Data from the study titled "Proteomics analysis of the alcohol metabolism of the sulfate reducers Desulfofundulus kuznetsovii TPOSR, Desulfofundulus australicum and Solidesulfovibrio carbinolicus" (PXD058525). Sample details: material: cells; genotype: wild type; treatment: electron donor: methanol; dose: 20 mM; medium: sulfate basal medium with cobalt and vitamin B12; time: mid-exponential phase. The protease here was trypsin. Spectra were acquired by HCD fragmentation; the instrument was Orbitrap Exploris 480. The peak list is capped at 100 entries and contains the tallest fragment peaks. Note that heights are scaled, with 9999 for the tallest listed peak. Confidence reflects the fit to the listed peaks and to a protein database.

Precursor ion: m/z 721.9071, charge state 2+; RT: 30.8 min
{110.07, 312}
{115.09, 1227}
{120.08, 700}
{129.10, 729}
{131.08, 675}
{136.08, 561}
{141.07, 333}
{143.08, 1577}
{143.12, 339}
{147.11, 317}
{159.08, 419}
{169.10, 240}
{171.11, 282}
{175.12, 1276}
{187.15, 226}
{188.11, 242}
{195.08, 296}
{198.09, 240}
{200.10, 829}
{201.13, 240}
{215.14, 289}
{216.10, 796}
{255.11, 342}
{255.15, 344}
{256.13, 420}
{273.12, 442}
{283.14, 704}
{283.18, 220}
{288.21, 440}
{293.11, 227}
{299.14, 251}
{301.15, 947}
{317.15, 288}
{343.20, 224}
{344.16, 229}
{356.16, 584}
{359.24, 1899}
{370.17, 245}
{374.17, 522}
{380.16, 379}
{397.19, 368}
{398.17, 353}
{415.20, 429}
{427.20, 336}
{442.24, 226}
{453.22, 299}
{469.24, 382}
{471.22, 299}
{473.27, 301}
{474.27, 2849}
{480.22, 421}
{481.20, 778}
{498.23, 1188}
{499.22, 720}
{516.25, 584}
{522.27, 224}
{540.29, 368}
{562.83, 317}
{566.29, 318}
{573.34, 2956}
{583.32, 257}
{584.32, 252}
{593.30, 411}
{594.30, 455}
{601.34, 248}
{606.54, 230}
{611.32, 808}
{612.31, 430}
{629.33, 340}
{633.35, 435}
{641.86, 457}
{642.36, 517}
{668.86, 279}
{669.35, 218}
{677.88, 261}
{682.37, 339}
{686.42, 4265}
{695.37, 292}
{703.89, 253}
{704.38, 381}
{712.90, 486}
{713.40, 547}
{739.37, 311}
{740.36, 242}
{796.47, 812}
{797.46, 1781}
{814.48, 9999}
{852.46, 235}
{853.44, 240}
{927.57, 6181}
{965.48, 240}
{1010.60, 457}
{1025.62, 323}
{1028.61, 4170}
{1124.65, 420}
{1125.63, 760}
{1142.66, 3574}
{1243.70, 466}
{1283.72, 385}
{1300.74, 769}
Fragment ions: 175.12 y1; 288.21 y2; 359.24 y3; 474.27 y4; 573.34 y5; 686.42 y6; 814.48 y7; 927.57 y8; 1028.61 y9; 1142.66 y10; 1243.70 y11; 1300.74 y12; 143.08 b2; 200.10 b3; 301.15 b4; 415.20 b5; 516.25 b6; 629.33 b7; 796.47 y7-H2O; 797.46 y7-NH3; 1010.60 y9-H2O; 1124.65 y10-H2O; 1125.63 y10-NH3; 562.83 y10-H2O++; 641.86 y12-H2O++; 642.36 y12-NH3++; 677.88 y13-NH3++; 283.14 b4-H2O; 397.19 b5-H2O; 398.17 b5-NH3; 498.23 b6-H2O; 499.22 b6-NH3; 611.32 b7-H2O; 740.36 b8-NH3; 852.46 b9-H2O; 853.44 b9-NH3; 115.09 a2; 601.34 a7; 712.90 precursor-H2O++; 713.40 precursor-NH3++; 131.08 int GT-CO; 141.07 int GT-H2O; 159.08 int GT; 187.15 int TI-CO; 188.11 int TN-CO; 198.09 int TN-H2O; 215.14 int TI; 216.10 int TN; 255.11 int GTN-H2O; 273.12 int GTN; 299.14 int TNT-H2O; 317.15 int TNT; 343.20 int TIQ; 344.16 int AGTN; 374.17 int GTNT
Top hit: AAGTNTIQLVDAIR - confident
Modified residues: none
Chemical formula: C61H107N19O21
Theoretical neutral mass: 1441.7889 Da
Precursor mass error: +7.4 ppm
Intensity explained: 80%
Cleavages seen: 12 of 13
Source protein: Acriflavine resistance protein B (C3Y92_12860, A0A4P6HRX9)
Precursor neutral mass: 1441.800 Da